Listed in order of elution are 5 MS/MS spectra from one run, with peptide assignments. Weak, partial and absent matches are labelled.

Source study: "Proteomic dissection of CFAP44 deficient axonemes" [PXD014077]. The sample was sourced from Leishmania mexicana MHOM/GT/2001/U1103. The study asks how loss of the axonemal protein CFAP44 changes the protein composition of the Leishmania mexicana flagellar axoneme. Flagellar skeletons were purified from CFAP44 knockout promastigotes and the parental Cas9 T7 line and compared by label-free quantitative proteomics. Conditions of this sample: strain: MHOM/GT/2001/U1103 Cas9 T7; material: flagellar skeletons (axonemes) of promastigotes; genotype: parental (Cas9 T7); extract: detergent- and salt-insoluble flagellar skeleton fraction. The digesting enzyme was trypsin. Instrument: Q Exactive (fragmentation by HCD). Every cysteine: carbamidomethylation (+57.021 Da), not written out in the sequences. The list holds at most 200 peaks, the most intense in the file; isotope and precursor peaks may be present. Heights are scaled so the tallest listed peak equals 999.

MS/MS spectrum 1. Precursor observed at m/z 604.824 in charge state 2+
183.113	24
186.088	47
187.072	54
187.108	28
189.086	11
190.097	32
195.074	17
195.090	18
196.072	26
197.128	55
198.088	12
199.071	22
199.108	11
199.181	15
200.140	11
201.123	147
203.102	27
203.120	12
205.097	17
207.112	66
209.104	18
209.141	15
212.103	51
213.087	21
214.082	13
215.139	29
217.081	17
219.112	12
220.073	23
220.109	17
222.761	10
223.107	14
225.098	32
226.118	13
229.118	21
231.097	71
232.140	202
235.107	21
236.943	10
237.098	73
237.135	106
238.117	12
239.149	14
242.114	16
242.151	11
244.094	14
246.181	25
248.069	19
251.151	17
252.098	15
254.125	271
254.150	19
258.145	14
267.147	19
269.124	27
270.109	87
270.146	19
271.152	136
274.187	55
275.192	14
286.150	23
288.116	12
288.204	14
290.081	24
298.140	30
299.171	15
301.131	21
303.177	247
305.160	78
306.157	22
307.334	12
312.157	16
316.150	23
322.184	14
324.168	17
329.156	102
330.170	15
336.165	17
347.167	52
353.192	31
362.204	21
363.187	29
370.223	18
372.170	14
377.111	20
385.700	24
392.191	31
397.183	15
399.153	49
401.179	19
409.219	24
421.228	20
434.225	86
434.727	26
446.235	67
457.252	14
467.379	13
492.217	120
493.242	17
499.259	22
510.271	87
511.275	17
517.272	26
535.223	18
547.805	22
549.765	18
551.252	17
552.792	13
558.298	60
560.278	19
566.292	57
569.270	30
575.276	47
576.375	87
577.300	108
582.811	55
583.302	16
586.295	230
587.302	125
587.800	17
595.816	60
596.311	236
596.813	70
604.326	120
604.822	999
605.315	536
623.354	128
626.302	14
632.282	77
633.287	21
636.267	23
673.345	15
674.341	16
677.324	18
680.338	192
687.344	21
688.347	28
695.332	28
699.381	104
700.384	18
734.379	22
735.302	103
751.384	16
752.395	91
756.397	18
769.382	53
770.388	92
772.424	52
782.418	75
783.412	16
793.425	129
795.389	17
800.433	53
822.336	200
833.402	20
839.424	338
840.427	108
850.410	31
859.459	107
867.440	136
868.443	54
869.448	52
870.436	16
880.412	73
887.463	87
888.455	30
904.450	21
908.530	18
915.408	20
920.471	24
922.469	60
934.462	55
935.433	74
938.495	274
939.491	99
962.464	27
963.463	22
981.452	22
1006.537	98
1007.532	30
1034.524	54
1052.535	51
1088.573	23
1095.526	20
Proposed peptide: DLLPPNQQQR
Assignment confidence: 65%
Ions assigned: y2 303.177, y6 770.388, y6(2+) 385.700, y7 867.440, y7(2+) 434.225, b2 229.118, b9 1034.524, y2-17 286.150, y7-17 850.410, b8-18 888.455, a2 201.123, a9 1006.537, precursor-18(2+) 595.816, precursor-17(2+) 596.311, precursor(2+) 604.822, y7(2+) iso1 434.727, precursor-17(2+) iso1 596.813, y7 iso1 868.443, y7 iso2 869.448
Apparently also in the isolation window: VHSLEEGQLSCEVDGR (3+, m/z 605.62): y2 232.140, b2 237.135, b3 324.168, y3 347.167, y4 446.235, b5 566.292, y5 575.276, b6 695.332, y7 822.336, b8 880.412

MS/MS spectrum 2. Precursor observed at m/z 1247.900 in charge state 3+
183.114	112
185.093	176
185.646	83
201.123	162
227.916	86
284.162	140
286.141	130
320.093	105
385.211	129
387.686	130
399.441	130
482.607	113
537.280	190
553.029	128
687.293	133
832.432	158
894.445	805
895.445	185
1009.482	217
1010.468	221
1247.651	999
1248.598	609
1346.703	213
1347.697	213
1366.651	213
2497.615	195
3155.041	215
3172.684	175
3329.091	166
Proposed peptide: no reliable match

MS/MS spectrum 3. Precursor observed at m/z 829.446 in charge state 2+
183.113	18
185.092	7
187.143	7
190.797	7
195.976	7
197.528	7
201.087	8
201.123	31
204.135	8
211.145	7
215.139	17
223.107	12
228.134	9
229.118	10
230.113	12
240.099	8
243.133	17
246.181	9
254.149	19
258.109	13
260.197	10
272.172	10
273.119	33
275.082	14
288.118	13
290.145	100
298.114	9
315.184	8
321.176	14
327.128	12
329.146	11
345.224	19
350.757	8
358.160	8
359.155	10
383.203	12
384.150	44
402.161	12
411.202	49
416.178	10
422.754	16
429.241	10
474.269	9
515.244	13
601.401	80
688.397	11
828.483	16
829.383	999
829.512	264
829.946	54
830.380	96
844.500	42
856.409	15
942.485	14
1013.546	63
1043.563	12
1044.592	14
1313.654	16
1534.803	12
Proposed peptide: LSAEQVADLRTELGR
Assignment confidence: 80%
Ions assigned: y3 345.224, y4 474.269, y7 844.500, y7(2+) 422.754, b2 201.123, y9-17 1013.546, b2-18 183.113, b3-18 254.149, int. SAE 288.118, int. AEQ 329.146, int. SAEQ 416.178

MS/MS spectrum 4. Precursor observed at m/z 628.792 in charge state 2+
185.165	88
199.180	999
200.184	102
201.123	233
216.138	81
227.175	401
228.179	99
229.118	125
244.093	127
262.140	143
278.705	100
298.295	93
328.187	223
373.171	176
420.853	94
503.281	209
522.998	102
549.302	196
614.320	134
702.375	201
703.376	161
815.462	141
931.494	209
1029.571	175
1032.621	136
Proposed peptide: unknown

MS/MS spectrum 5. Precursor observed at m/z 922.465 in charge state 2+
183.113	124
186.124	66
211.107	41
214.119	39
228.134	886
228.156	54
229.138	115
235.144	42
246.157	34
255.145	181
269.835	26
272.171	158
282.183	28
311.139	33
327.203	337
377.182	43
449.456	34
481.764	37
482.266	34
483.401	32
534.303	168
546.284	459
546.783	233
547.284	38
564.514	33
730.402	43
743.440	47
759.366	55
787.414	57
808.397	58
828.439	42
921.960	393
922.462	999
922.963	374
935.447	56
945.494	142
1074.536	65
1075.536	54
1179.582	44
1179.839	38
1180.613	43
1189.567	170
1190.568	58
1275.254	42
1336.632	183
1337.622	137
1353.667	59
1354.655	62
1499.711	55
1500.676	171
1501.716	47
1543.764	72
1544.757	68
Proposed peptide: INVYFDESAGGRYVPR via the M+1 peak
Assignment confidence: 90%
Modifications: none
Bond coverage: 7 of 15
Ions assigned: y2 272.171, y4 534.303, y9(2+) 481.764, y10(2+) 546.284, y12 1353.667, y14(2+) 808.397, b2 228.134, b3 327.203, y2-17 255.145, y6-17 730.402, y7-17 787.414, y9-17 945.494, y10-17 1074.536, y11-17 1189.567, y12-17 1336.632, b2-17 211.107, precursor(2+) 921.960, int. NV-28 186.124, int. NV 214.119, int. YF 311.139, int. NVY 377.182, b2 iso1 229.138, y9(2+) iso1 482.266, y10(2+) iso1 546.783, y10(2+) iso2 547.284, precursor(2+) iso1 922.462, precursor(2+) iso2 922.963, y10-17 iso1 1075.536, y11-17 iso1 1190.568